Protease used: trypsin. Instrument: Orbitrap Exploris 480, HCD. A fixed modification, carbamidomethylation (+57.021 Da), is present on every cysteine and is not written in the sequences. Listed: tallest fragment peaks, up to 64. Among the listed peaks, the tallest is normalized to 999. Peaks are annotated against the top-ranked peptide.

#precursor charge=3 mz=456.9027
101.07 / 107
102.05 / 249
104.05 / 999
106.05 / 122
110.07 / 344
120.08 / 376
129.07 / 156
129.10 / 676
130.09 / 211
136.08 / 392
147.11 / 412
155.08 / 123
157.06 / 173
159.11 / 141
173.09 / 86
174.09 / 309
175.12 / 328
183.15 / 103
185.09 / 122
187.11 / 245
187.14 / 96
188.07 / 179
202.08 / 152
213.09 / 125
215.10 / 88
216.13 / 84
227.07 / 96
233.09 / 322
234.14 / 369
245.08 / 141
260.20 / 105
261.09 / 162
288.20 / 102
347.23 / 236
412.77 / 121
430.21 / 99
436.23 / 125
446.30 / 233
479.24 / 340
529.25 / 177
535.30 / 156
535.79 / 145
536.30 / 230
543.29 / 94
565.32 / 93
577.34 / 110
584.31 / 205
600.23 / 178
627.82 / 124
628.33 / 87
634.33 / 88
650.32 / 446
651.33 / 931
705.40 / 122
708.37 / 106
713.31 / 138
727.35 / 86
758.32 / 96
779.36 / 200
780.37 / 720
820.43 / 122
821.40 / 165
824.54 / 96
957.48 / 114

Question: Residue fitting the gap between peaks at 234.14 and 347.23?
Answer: Peak-to-peak difference 113.09; matches leucine or isoleucine (L/I), residue mass 113.08.

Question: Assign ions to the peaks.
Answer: 147.11 [y1] | 234.14 [y2] | 347.23 [y3] | 446.30 [y4] | 577.34 [y5] | 705.40 [y7] | 820.43 [y8] | 957.48 [y9] | 479.24 [y9^2] | 535.79 [y10^2] | 584.31 [y11^2] | 202.08 [b2] | 129.10 [y1-H2O] | 130.09 [y1-NH3] | 216.13 [y2-H2O] | 174.09 [a2] | 104.05 [imm. M] | 110.07 [imm. H]

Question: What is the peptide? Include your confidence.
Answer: NSPLHDGAMVISK, probability 0.99
Looks chimeric with: MEDVNFR (2+, m/z 455.71): 175.12 [y1] | 261.09 [b2] | 436.23 [y3] | 535.30 [y4] | 650.32 [y5] | 779.36 [y6]